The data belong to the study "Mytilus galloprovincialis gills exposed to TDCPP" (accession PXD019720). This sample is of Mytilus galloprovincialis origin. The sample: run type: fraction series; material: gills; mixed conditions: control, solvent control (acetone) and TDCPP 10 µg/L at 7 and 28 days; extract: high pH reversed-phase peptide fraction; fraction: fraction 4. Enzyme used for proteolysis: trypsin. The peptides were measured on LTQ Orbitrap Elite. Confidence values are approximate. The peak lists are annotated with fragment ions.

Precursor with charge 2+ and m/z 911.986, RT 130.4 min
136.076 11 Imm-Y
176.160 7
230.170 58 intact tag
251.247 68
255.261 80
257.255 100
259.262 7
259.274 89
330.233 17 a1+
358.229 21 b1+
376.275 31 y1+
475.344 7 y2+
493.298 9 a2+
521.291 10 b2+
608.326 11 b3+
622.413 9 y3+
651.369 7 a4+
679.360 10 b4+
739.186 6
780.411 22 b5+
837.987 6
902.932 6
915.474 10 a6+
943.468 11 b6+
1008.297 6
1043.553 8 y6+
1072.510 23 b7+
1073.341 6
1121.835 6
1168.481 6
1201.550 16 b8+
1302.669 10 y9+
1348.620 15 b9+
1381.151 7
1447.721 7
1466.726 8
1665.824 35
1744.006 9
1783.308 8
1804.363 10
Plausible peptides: {"[TMT6plex]-QYSATYEEFVK[TMT6plex]": "high, 99%"}
PTMs: a TMT 6/10/11-plex tag on the N-terminus and a TMT 6/10/11-plex tag on K11 | Chemical formula: C79[13C]8H129N15[15N]2O25 | Calculated monoisotopic mass: 1821.9555 Da | Intensity explained: 40% | Bond coverage: 10 of 10 | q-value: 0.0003 | Source protein: Talin (MGAL_10B081162, A0A8B6F0P5) | Protein positions: 1286-1296 | Organism: Mytilus galloprovincialis | Precursor neutral mass: 1821.957 Da